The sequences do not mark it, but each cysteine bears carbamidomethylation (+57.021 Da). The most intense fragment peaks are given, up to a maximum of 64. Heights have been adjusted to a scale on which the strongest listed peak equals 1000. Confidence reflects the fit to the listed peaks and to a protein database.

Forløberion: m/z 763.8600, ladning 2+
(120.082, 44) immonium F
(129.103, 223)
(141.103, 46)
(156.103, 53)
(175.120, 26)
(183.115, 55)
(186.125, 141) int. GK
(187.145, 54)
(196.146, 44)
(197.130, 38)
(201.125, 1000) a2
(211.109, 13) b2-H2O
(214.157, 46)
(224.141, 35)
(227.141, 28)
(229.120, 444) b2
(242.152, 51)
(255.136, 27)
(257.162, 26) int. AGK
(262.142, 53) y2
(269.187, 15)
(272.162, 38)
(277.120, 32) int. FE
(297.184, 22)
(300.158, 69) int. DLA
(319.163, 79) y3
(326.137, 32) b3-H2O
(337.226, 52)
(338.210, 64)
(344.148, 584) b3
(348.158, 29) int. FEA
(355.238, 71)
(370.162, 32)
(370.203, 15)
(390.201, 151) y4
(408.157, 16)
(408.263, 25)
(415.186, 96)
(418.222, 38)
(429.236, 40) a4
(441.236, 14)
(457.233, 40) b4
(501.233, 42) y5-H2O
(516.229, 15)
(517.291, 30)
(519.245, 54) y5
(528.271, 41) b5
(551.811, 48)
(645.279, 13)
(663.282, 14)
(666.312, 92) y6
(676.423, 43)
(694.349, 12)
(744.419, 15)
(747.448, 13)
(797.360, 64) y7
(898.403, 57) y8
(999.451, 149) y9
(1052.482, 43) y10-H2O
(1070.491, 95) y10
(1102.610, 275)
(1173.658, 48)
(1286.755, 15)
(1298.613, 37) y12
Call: DIDLATTMFEAGKD, confident, 99%
PTMs: none | Chemical formula: C65H103N15O25S | Monoisotopic mass: 1525.6970 Da | Matched intensity: 66% | Bonds covered: 11 of 13 | Protein's organism: Homo sapiens | Observed mass: 1525.705 Da

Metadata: Organism of origin: Homo sapiens. Frag. method: HCD.